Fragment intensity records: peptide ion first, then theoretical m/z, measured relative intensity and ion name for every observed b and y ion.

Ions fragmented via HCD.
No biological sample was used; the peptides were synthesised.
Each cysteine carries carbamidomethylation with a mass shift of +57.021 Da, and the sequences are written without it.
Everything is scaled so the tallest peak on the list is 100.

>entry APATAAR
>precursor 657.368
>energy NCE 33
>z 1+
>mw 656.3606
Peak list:
(169.097, 26)[b2] (175.119, 100)[y1] (240.134, 13)[b3] (246.156, 12)[y2] (317.193, 13)[y3] (341.182, 42)[b4] (412.219, 63)[b5] (418.241, 15)[y4] (483.256, 32)[b6] (489.278, 16)[y5]

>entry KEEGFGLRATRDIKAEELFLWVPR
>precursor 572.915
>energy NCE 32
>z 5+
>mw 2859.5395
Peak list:
(175.119, 10)[y1] (272.172, 30)[y2] (279.163, 7)[y4^2+] (335.705, 6)[y5^2+] (371.240, 37)[y3] (387.187, 1)[b3] (491.932, 1)[b13^3+] (530.303, 2)[y8^2+] (557.319, 100)[y4] (601.323, 5)[b16^3+]
(630.343, 3)[y10^2+] (644.338, 14)[b17^3+] (670.404, 34)[y5] (680.852, 5)[b12^2+] (682.032, 33)[b18^3+] (731.055, 27)[b19^3+] (768.750, 5)[b20^3+] (817.472, 7)[y6] (966.003, 3)[b17^2+] (1022.545, 3)[b18^2+]
(1096.079, 2)[b19^2+]

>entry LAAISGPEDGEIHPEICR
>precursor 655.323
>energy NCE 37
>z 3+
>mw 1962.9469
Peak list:
(175.119, 5)[y1] (185.128, 65)[b2] (256.166, 48)[b3] (335.150, 6)[y2] (337.668, 3)[y5^2+] (406.198, 6)[y6^2+] (448.234, 10)[y3] (462.740, 1)[y7^2+] (555.772, 9)[y9^2+] (577.276, 4)[y4]
(613.285, 10)[y10^2+] (674.329, 100)[y5] (677.806, 4)[y11^2+] (726.333, 17)[y12^2+] (754.844, 10)[y13^2+] (798.360, 17)[y14^2+] (811.388, 42)[y6] (924.472, 19)[y7] (1053.515, 5)[y8] (1110.536, 17)[y9]
(1225.563, 13)[y10] (1354.606, 4)[y11]

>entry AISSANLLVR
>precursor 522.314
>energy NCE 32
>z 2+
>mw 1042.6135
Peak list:
(175.119, 6)[y1] (185.128, 21)[b2] (272.160, 3)[b3] (274.187, 4)[y2] (387.271, 6)[y3] (500.355, 4)[y4] (614.398, 12)[y5] (685.436, 12)[y6] (772.468, 17)[y7] (859.500, 100)[y8]

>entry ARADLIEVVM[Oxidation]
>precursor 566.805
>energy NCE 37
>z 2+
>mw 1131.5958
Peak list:
(166.053, 71)[y1] (228.146, 1)[b2] (265.122, 31)[y2] (364.190, 1)[y3] (414.210, 15)[b4] (527.294, 17)[b5] (640.378, 16)[b6] (769.420, 100)[b7] (868.489, 38)[b8] (967.557, 8)[b9]

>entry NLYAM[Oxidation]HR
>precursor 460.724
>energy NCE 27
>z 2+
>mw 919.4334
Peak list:
(175.119, 6)[y1] (228.134, 32)[b2] (265.629, 2)[y4^2+] (312.178, 6)[y2] (347.160, 28)[y5^2+] (391.198, 12)[b3] (403.703, 14)[y6^2+] (459.213, 8)[y3] (530.250, 43)[y4] (693.314, 100)[y5]
(806.398, 2)[y6]

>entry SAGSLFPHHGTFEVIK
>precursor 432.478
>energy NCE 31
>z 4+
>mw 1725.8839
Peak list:
(147.113, 64)[y1] (159.076, 60)[b2] (216.098, 18)[b3] (260.197, 50)[y2] (303.130, 16)[b4] (359.265, 21)[y3] (388.877, 2)[y10^3+] (399.201, 2)[b8^2+] (416.214, 16)[b5] (437.900, 3)[y11^3+]
(465.756, 46)[y8^2+] (488.308, 18)[y4] (534.285, 88)[y9^2+] (582.812, 100)[y10^2+] (635.376, 12)[y5] (656.346, 29)[y11^2+] (712.888, 8)[y12^2+] (736.424, 7)[y6] (756.404, 9)[y13^2+] (784.915, 6)[y14^2+]
(793.445, 50)[y7] (930.504, 83)[y8] (1067.563, 12)[y9] (1164.616, 7)[y10]

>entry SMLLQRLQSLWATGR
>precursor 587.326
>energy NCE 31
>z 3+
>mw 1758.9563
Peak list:
(175.119, 3)[y1] (219.080, 33)[b2] (232.140, 2)[y2] (295.656, 2)[y5^2+] (332.164, 15)[b3] (333.188, 5)[y3] (365.207, 1)[b6^2+] (404.225, 17)[y4] (445.248, 2)[b4] (529.295, 2)[b9^2+]
(590.305, 30)[y5] (594.336, 10)[y10^2+] (658.365, 44)[y11^2+] (703.389, 5)[y6] (714.907, 72)[y12^2+] (729.408, 3)[b6] (771.449, 100)[y13^2+] (790.421, 11)[y7] (836.969, 2)[y14^2+] (842.492, 2)[b7]
(918.479, 3)[y8] (970.550, 2)[b8] (1031.563, 1)[y9] (1057.582, 3)[b9] (1170.666, 4)[b10]